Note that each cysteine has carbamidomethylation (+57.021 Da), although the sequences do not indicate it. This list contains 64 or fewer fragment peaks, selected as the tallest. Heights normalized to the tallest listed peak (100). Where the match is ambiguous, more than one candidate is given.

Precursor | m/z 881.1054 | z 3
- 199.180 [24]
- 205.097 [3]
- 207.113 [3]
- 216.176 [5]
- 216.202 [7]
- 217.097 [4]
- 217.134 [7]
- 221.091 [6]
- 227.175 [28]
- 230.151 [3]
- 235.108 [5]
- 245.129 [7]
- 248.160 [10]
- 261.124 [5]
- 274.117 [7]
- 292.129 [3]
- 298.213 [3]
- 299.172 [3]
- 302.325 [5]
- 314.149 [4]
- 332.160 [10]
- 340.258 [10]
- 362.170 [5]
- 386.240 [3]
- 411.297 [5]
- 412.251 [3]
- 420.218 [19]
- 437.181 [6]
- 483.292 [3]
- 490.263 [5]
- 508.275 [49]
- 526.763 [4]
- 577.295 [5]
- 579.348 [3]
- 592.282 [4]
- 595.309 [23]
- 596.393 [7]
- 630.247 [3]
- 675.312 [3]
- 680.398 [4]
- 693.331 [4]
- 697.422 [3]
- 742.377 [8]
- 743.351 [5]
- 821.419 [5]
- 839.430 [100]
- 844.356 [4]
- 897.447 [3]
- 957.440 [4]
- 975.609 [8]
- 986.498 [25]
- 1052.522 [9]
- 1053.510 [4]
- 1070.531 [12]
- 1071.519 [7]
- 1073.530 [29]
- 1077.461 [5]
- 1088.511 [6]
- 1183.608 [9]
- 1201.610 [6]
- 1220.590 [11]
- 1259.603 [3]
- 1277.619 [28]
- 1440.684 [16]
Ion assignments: 248.16 -> y2 +TK | 508.28 -> y4 +PY | 595.31 -> y5 +S | 742.38 -> y6 +F | 839.43 -> y7 +P | 420.22 -> y7(2+) | 986.50 -> y8 +F | 1073.53 -> y9 +S | 1220.59 -> y10 +F | 1277.62 -> y11 +G | 1440.68 -> y12 +Y | 227.18 -> b2 +LI | 340.26 -> b3 +I | 411.30 -> b4 +A | 697.42 -> b7 +NAT | 230.15 -> y2-18 | 490.26 -> y4-18 | 577.30 -> y5-18 | 821.42 -> y7-18 | 1259.60 -> y11-18 | 579.35 -> b6-17 | 680.40 -> b7-17 | 897.45 -> b9-17 | 1070.53 -> b11-18 | 1071.52 -> b11-17 | 1183.61 -> b12-18 | 199.18 -> a2 | 205.10 -> int(GF) | 207.11 -> int(FS-28) | 217.10 -> int(FS-18) | 217.13 -> int(FP-28) | 221.09 -> int(YG) | 235.11 -> int(FS) | 245.13 -> int(FP) | 261.12 -> int(PY) | 274.12 -> int(GFS-18) | 292.13 -> int(GFS) | 298.21 -> int(IIA) | 299.17 -> int(IAN) | 314.15 -> int(SFP-18) | 332.16 -> int(SFP) | 362.17 -> int(PYT)
Best hit: LIIANATGCSSIYGFSFPFSPYTK (almost certain)
Chemical formula: C124H181N27O35S | Precursor error: +0.4 ppm | Intensity explained: 83% | Cleavages seen: 14 of 23 | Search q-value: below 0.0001 | Protein match: Pyruvate dehydrogenase (Ferredoxin/flavodoxin-dependent) (QR46_1014, A0A132NY12) | Position in protein: 857-880 | Residues the ladder does not order: N5-T7, G8-I12, P21-Y22, T23-K24

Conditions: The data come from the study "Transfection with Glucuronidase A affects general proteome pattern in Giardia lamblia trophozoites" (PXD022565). Species of origin: Giardia duodenalis assemblage B. Conditions of this sample: strain: WBC6; material: trophozoites; genotype: wild type (untransfected); medium: modified TYI-S-33. The protease used was trypsin. MS/MS on Q Exactive HF, fragmentation by HCD.